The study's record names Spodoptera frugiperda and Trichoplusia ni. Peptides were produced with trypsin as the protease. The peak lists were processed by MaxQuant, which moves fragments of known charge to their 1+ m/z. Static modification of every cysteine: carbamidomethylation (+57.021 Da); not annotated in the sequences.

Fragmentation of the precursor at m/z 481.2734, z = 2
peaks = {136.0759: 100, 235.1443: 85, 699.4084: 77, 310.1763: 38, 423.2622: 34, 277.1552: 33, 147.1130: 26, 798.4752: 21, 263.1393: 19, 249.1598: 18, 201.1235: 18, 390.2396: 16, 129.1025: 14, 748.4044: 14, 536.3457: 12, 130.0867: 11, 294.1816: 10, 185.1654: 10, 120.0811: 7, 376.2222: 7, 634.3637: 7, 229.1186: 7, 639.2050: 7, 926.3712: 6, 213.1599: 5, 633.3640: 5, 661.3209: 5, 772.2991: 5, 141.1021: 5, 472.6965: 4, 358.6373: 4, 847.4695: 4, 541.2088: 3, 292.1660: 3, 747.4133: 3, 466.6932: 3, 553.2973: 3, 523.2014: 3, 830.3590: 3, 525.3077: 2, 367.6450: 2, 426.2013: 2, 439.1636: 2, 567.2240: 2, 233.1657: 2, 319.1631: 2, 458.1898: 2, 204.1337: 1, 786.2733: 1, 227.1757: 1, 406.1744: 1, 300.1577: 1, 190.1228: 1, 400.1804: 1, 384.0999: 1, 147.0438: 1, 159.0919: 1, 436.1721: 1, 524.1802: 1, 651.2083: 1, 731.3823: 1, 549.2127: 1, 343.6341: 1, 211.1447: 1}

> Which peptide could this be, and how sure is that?
YVYILYK
Estimated confidence: almost certain

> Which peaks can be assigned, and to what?
129.1025 y1-H2O+, 130.0867 y1-NH3+, 136.0759 Y immonium, 147.1130 y1+, 227.1757 internal-IL, 235.1443 a2+, 249.1598 internal-YI-CO, 263.1393 b2+, 277.1552 internal-YI, 292.1660 y2-H2O+, 310.1763 y2+, 376.2222 internal-VYI, 390.2396 internal-YIL, 423.2622 y3+, 426.2013 b3+, 536.3457 y4+, 634.3637 b5-H2O+, 699.4084 y5+, 798.4752 y6+

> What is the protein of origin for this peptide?
SFRICE_002482 (SFRICE_002482, A0A2H1X2U3, Spodoptera frugiperda), residues 119 to 125; it is shared, with other genes numbering 3.

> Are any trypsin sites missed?
Missed sites: 0.